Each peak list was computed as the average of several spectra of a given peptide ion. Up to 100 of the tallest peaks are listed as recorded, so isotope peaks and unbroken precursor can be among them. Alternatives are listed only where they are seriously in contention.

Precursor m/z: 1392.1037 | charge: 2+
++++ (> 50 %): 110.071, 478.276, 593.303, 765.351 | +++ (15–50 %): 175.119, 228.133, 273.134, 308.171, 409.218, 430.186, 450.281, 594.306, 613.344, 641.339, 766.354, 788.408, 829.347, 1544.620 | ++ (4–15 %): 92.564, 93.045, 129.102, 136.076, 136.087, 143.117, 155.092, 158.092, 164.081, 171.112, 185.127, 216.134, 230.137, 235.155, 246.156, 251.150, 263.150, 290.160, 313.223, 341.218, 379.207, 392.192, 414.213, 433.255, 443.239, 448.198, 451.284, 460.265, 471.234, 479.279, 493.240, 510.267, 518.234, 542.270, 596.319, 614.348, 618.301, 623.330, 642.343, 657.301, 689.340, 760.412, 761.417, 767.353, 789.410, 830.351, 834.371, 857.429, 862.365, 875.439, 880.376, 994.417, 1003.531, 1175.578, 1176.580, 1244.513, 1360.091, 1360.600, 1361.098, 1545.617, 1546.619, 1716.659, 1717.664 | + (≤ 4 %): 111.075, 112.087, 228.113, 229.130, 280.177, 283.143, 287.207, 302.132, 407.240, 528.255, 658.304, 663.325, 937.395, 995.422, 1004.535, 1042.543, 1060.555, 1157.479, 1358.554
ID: AVGLHYFSKGN(deam)GENSYGGN(deam)GDM(ox)TYAR [probable]; or AVGLHYFSKGN(deam)GEN(deam)SYGGNGDM(ox)TYAR [outside chance]
These differ only in where the modification sits.
Share of listed intensity explained: 83%
Taxon: Escherichia coli
Assigned peaks under the best match:
ion	m/z
imm(H)	110.071
imm(H) M+1	111.075
imm(R-NH3)	112.087
imm(Y)	136.076
a2	143.117
y1-NH3	158.092
b2	171.112
y1	175.119
int SK	216.134
b3	228.133
y2-NH3	229.130
y2	246.156
int LH	251.150
int GLH	308.171
a4	313.223
b4	341.218
y3-NH3	392.192
int VGLH	407.240
y3	409.218
int LHY	414.213
int HYF	448.198
a5	450.281
a5 M+1	451.284
b5-H2O	460.265
int GLHY	471.234
b5	478.276
b5 M+1	479.279
y4-NH3	493.240
y4	510.267
y5-CH4SO	593.303
y5-CH4SO M+1	594.306
a6	613.344
a6 M+1	614.348
b6-H2O	623.330
b6	641.339
b6 M+1	642.343
y5	657.301
y5 M+1	658.304
a7	760.412
a7 M+1	761.417
y7-CH4SO	765.351
y7-CH4SO M+1	766.354
y7-CH4SO M+2	767.353
b7	788.408
b7 M+1	789.410
y7	829.347
y7 M+1	830.351
b8-H2O	857.429
b8	875.439
y8-CH4SO	880.376
y9-CH4SO	937.395
y10-CH4SO	994.417
y10-CH4SO M+1	995.422
b9	1003.531
b9 M+1	1004.535
b10-H2O	1042.543
b10	1060.555
y11-CH4SO	1157.479
b11	1175.578
b11 M+1	1176.580
y12-CH4SO	1244.513
y13-CH4SO	1358.554
parent-CH4SO(2+)	1360.091
parent-CH4SO(2+) M+1	1360.600
parent-CH4SO(2+) M+2	1361.098
y15-CH4SO	1544.620
y15-CH4SO M+1	1545.617
y15-CH4SO M+2	1546.619
y17-CH4SO	1716.659
y17-CH4SO M+1	1717.664

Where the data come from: The sample was obtained from Escherichia coli. MS2 fragmentation method: HCD.